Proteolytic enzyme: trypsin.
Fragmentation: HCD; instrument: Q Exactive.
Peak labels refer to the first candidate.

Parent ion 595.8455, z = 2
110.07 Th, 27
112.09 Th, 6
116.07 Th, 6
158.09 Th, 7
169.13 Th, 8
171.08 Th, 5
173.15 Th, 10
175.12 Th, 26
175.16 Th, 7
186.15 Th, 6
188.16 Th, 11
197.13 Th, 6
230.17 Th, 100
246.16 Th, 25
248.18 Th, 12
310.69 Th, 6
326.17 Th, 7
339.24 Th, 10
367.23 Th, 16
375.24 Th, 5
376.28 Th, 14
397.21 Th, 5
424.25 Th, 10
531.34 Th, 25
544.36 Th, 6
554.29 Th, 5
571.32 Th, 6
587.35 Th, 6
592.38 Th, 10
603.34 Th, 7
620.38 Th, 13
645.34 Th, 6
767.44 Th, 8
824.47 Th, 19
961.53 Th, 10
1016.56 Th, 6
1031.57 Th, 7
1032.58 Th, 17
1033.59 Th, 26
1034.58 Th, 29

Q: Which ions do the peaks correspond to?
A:
175.12,y1
246.16,y2
571.32,y5
767.44,y7
824.47,y8
367.23,b1
424.25,b2
620.38,b4
310.69,b4^2
1016.56,b8
158.09,y1-NH3
554.29,y5-NH3
339.24,a1
592.38,a4
326.17,internal PVE
397.21,internal PVEA
110.07,Imm-H
112.09,Imm-R-NH3
230.17,intact tag

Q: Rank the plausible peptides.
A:
1. (+229.16)-HGPVPVEAR (98%)

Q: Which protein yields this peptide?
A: Tenascin-X (TNXB, P22105), residues 3339 to 3347.

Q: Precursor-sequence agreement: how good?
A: Theory gives m/z 595.8458; the error is then -0.5 ppm.